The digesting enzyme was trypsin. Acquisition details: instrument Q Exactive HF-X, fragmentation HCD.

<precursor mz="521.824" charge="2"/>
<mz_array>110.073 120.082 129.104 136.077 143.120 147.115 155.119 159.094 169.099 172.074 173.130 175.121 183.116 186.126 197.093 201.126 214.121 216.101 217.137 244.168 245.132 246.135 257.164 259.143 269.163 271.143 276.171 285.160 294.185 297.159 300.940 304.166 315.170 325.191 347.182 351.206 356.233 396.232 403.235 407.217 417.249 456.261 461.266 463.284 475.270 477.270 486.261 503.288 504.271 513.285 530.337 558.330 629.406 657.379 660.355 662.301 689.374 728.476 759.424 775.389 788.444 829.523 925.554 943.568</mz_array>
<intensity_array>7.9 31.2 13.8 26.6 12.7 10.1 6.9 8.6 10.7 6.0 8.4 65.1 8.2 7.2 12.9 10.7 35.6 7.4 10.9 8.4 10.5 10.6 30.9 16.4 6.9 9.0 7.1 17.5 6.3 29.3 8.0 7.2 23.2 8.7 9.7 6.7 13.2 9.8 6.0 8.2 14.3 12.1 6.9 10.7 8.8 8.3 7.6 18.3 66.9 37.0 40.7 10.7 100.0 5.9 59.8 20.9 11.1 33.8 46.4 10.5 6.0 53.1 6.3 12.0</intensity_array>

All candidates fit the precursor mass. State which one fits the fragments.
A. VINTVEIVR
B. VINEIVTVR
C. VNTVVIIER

The answer is C, VNTVVIIER.

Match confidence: high
Explained peaks:
175.121  y(1)
186.126  a(2)
197.093  b(2)-NH3
214.121  b(2)
297.159  b(3)-H2O
304.166  y(2)
315.170  b(3)
396.232  b(4)-H2O
417.249  y(3)
463.284  y(8)-H2O^2+
530.337  y(4)
629.406  y(5)
728.476  y(6)
829.523  y(7)
925.554  y(8)-H2O
943.568  y(8)
Probable second peptide in the scan: GGGIVFGPSPR (2+), giving b(3) 172.074, b(4) 285.160, y(4) 456.261, y(5) 513.285, y(6) 660.355, y(7) 759.424